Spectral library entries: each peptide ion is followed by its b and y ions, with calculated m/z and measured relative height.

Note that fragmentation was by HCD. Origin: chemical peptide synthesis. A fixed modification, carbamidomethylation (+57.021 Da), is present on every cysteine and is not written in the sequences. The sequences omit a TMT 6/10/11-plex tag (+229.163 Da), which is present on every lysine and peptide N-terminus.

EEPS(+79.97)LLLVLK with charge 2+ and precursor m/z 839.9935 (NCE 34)
359.213 0.32 b1, 376.276 0.46 y1, 488.255 1.00 b2, 489.360 0.40 y2, 585.308 0.02 b3
588.428 0.25 y3, 701.512 0.20 y4, 814.596 0.11 y5, 865.391 0.03 b5, 927.680 0.15 y6
978.475 0.05 b6, 1091.559 0.04 b7, 1190.627 0.04 b8, 1191.732 0.05 y8

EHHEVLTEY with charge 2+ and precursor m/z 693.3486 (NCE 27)
182.081 0.03 y1, 311.124 0.05 y2, 359.213 0.04 b1, 381.690 0.59 b4++, 412.171 0.09 y3
431.224 1.00 b5++, 487.766 0.63 b6++, 496.272 0.15 b2, 525.255 0.06 y4, 538.290 0.22 b7++
602.812 0.60 b8++, 624.324 0.02 y5, 633.331 0.14 b3, 762.373 0.27 b4, 861.442 0.35 b5
890.425 0.03 y7, 974.526 0.25 b6, 1027.484 0.01 y8, 1075.573 0.04 b7

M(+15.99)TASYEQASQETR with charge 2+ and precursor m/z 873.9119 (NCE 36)
175.119 0.42 y1, 276.167 1.00 y2, 377.206 0.27 b1, 405.209 0.06 y3, 478.253 0.09 b2
533.268 0.08 y4, 549.290 0.13 b3, 620.300 0.17 y5, 636.322 0.09 b4, 691.337 0.19 y6
799.386 0.24 b5, 819.396 0.56 y7, 928.428 0.16 b6, 948.438 0.26 y8, 1056.487 0.12 b7
1111.501 0.31 y9, 1127.524 0.08 b8, 1198.533 0.45 y10, 1214.556 0.03 b9, 1269.571 0.97 y11
1342.615 0.02 b10, 1370.618 0.72 y12, 1471.657 0.06 b11

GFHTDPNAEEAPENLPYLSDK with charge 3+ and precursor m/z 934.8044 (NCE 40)
286.163 0.07 b3++, 287.192 0.10 b1, 336.687 0.03 b4++, 376.276 0.74 y1, 394.200 0.52 b5++
434.260 0.22 b2, 442.727 0.07 b6++, 491.303 0.12 y2, 499.748 0.36 b7++, 535.267 0.23 b8++
571.319 0.27 b3, 578.335 0.40 y3, 599.788 0.14 b9++, 654.356 0.03 y9++, 664.309 0.09 b10++
672.367 0.13 b4, 691.419 0.23 y4, 699.828 0.03 b11++, 787.394 1.00 b5, 854.482 0.13 y5
884.446 0.02 b6, 951.535 0.50 y6, 998.489 0.08 b7, 1064.619 0.03 y7, 1069.526 0.04 b8
1198.569 0.07 b9, 1327.612 0.07 b10, 1398.649 0.04 b11, 1404.757 0.02 y10

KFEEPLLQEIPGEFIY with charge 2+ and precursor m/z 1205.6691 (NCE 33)
295.165 0.01 y2, 587.428 0.04 b1, 722.434 0.25 b8++, 725.350 0.32 y6, 734.497 0.02 b2
786.956 1.00 b9++, 838.435 0.04 y7, 843.498 0.40 b10++, 863.539 0.06 b3, 920.535 0.02 b12++
985.056 0.04 b13++, 992.582 0.16 b4, 1058.590 0.03 b14++, 1115.132 0.01 b15++, 1202.719 0.07 b6
1315.803 0.08 b7, 1443.861 0.05 b8, 1572.904 0.15 b9, 1685.988 0.10 b10

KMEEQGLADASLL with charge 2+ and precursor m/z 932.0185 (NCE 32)
245.186 0.04 y2, 581.321 0.21 b6++, 587.428 0.04 b1, 637.863 0.30 b7++, 673.381 0.23 b8++
718.469 0.01 b2, 730.895 1.00 b9++, 766.413 0.41 b10++, 809.929 0.37 b11++, 847.511 0.02 b3
866.471 0.05 b12++, 976.554 0.03 b4, 1104.612 0.03 b5, 1161.634 0.03 b6, 1274.718 0.04 b7
1345.755 0.02 b8, 1460.782 0.02 b9

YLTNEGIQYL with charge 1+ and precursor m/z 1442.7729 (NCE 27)
393.234 0.21 b1, 423.224 0.04 y3, 506.318 0.25 b2, 607.365 0.31 b3, 721.408 0.24 b4
850.451 0.60 b5, 907.472 0.43 b6, 937.463 0.03 y8, 1020.556 1.00 b7, 1050.547 0.06 y9
1148.615 0.99 b8, 1311.678 0.64 b9

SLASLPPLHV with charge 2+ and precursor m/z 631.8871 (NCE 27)
255.145 0.69 y2, 317.202 0.02 b1, 368.229 0.02 y3, 430.286 0.02 b2, 465.282 0.09 y4
501.323 0.04 b3, 562.335 0.53 y5, 573.348 1.00 b9++, 588.355 0.11 b4, 675.419 0.01 y6
701.440 0.84 b5, 798.492 0.07 b6, 833.488 0.01 y8, 1008.629 0.42 b8

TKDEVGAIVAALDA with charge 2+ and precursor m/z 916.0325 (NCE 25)
205.082 0.03 y2, 318.166 0.03 y3, 389.203 0.02 y4, 460.240 0.03 y5, 559.309 0.03 y6
580.340 0.12 b7++, 636.882 0.28 b8++, 686.416 0.46 b9++, 721.935 0.66 b10++, 757.453 1.00 b11++
803.503 0.05 b3, 813.995 0.28 b12++, 871.509 0.51 b13++, 932.545 0.01 b4, 1031.614 0.02 b5
1159.672 0.02 b7, 1272.756 0.04 b8, 1371.825 0.03 b9, 1442.862 0.01 b10, 1513.899 0.01 b11

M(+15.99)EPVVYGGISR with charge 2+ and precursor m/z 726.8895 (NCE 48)
175.119 1.00 y1, 262.151 0.22 y2, 375.235 0.07 y3, 432.257 0.13 y4, 489.278 0.22 y5
506.248 0.11 b2, 603.301 0.03 b3, 652.341 0.21 y6, 702.369 0.10 b4, 751.410 0.15 y7
801.438 0.04 b5, 850.478 0.04 y8, 947.531 0.48 y9, 1076.573 0.07 y10

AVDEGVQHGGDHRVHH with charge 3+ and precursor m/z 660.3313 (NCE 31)
156.077 0.95 y1, 293.136 0.07 y2, 301.207 0.07 b1, 343.186 0.09 y5++, 392.204 0.03 y3
400.276 0.06 b2, 457.721 0.17 y8++, 515.303 0.46 b3, 526.250 0.43 y9++, 533.280 0.33 b8++
548.305 0.19 y4, 561.791 0.22 b9++, 590.279 0.15 y10++, 644.345 0.21 b4, 647.815 1.00 b11++
668.324 0.19 y12++, 685.364 0.85 y5, 701.367 0.45 b5, 716.344 0.05 b12++, 732.846 0.25 y13++
790.359 0.03 y14++, 794.395 0.22 b13++, 800.435 0.56 b6, 839.893 0.05 y15++, 843.929 0.26 b14++
857.413 0.15 y7, 912.459 0.98 b15++, 914.434 0.66 y8, 928.494 0.72 b7, 1051.493 0.31 y9
1065.553 0.05 b8, 1179.552 0.04 y10, 1294.623 0.13 b11

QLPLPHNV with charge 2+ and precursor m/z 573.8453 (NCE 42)
232.129 0.03 y2, 358.229 0.44 b1, 369.188 0.09 y3, 458.284 0.05 b6++, 466.241 0.07 y4
471.313 1.00 b2, 568.366 0.18 b3, 681.450 0.86 b4

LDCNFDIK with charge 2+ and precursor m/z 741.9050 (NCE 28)
343.254 0.24 b1, 376.231 0.02 y4++, 376.276 0.28 y1, 458.281 0.47 b2, 489.360 1.00 y2
604.387 0.08 y3, 618.312 0.04 b3, 732.355 0.10 b4, 751.455 0.09 y4, 865.498 0.06 y5
879.423 0.06 b5, 994.450 0.66 b6, 1025.529 0.24 y6, 1107.534 0.12 b7, 1140.556 0.14 y7